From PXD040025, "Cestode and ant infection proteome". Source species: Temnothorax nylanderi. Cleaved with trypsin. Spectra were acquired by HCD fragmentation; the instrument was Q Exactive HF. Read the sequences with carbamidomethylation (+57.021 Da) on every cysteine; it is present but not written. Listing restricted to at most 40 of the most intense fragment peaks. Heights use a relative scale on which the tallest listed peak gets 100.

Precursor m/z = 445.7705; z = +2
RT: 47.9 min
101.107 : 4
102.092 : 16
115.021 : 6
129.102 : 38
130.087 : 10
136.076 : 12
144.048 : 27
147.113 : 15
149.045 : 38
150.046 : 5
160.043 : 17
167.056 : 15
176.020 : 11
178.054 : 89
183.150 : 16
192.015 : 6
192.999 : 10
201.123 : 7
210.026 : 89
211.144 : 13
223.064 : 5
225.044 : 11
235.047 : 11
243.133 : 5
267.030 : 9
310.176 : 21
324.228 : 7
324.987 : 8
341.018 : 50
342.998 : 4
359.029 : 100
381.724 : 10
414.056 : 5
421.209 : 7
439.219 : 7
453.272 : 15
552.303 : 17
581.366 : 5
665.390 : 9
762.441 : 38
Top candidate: KPILEYK (0.99)
Mods: none
Chemical formula: C43H71N9O11
Bond coverage: 6 of 6
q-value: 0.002
Measured neutral mass: 889.526 Da
Peptide ends: one end was not made by the enzyme
Order not shown by the fragments: none
Peak assignments:
101.107 : 4 = a1
102.092 : 16 = unknown
115.021 : 6 = unknown
129.102 : 38 = y1-18
130.087 : 10 = y1-17
136.076 : 12 = immonium Y
144.048 : 27 = unknown
147.113 : 15 = y1
149.045 : 38 = unknown
150.046 : 5 = unknown
160.043 : 17 = unknown
167.056 : 15 = unknown
176.020 : 11 = unknown
178.054 : 89 = unknown
183.150 : 16 = unknown
192.015 : 6 = unknown
192.999 : 10 = unknown
201.123 : 7 = unknown
210.026 : 89 = unknown
211.144 : 13 = unknown
223.064 : 5 = unknown
225.044 : 11 = unknown
235.047 : 11 = unknown
243.133 : 5 = unknown
267.030 : 9 = unknown
310.176 : 21 = y2
324.228 : 7 = unknown
324.987 : 8 = unknown
341.018 : 50 = unknown
342.998 : 4 = unknown
359.029 : 100 = unknown
381.724 : 10 = y6^2
414.056 : 5 = unknown
421.209 : 7 = y3-18
439.219 : 7 = y3
453.272 : 15 = unknown
552.303 : 17 = y4
581.366 : 5 = b5
665.390 : 9 = y5
762.441 : 38 = y6